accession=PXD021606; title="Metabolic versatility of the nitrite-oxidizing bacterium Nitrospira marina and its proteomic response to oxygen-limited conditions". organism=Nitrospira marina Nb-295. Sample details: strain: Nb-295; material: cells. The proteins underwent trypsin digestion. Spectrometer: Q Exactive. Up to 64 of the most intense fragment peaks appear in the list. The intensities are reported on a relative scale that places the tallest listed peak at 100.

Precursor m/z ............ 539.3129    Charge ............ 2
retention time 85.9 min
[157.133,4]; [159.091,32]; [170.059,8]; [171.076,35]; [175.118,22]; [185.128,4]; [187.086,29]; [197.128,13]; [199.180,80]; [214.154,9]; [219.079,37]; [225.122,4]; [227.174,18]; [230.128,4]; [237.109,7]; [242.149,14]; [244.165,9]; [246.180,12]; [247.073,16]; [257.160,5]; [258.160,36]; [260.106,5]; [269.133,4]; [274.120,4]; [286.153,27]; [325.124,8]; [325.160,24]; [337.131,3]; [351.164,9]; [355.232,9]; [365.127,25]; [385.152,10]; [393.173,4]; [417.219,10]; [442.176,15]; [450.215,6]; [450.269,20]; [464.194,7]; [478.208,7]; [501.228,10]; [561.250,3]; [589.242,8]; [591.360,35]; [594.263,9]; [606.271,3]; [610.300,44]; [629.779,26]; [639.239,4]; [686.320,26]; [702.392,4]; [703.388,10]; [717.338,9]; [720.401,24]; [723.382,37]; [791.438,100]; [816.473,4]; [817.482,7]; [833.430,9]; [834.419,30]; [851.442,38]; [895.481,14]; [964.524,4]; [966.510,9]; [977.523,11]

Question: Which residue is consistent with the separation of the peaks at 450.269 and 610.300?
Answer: The step is 160.031; cysteine (C) with carbamidomethylation has residue mass 160.031 and matches it.

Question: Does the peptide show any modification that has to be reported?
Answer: Yes, this peptide carries carbamidomethylation on C5.

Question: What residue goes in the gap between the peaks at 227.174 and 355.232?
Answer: The residue matching the gap of 128.058 is glutamine (Q), residue mass 128.059.

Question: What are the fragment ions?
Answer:
199.180: a2
227.174: b2
246.180: y2
355.232: b3
365.127: internal C(+57.02)GF
450.269: y4
464.194: internal C(+57.02)GFV
478.208: internal LC(+57.02)GF
610.300: y5
723.382: y6
834.419: y7-17
851.442: y7
964.524: y8

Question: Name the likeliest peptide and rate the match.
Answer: LLQLC(+57.02)GFVK
Match probability: 0.90
Other contenders: n/a

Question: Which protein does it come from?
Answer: NADH-quinone oxidoreductase, subunit F (nuoF, A0A0K2GHL7, Nitrospira moscoviensis), residues 378 to 386 (other genes whose proteins hold it: 1).

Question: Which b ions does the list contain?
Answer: b2 and b3.

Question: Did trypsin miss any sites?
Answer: The peptide contains none.